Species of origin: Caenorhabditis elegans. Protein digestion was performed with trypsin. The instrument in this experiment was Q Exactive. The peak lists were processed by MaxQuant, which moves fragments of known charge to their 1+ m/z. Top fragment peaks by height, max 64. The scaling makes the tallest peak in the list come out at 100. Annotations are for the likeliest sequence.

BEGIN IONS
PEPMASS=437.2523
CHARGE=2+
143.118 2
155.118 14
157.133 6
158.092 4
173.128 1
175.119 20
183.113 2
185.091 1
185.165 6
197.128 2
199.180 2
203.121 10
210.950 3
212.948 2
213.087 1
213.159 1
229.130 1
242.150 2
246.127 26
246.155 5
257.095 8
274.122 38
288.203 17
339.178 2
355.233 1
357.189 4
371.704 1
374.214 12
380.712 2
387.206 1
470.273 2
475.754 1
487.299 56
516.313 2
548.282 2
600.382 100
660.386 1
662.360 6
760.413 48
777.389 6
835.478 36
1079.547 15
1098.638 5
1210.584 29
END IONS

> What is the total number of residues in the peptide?
It contains 7 residues.

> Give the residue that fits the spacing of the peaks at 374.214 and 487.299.
It works out to 113.085, which fits leucine or isoleucine (L/I) (residue mass 113.084).

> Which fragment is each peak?
175.12 y(1); 246.16 y(2); 374.21 y(3); 487.30 y(4); 600.38 y(5); 760.41 y(6); 380.71 y(6)++; 274.12 b(2); 387.21 b(3); 158.09 y(1)-NH3; 229.13 y(2)-NH3; 357.19 y(3)-NH3; 470.27 y(4)-NH3; 246.13 a(2); 242.15 LQ internal; 355.23 ILQ internal

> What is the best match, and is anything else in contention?
LC[Carbamidomethyl]ILQAR
ID confidence: very strong, 99%

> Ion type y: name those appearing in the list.
y1, y2, y3, y4, y5 and y6.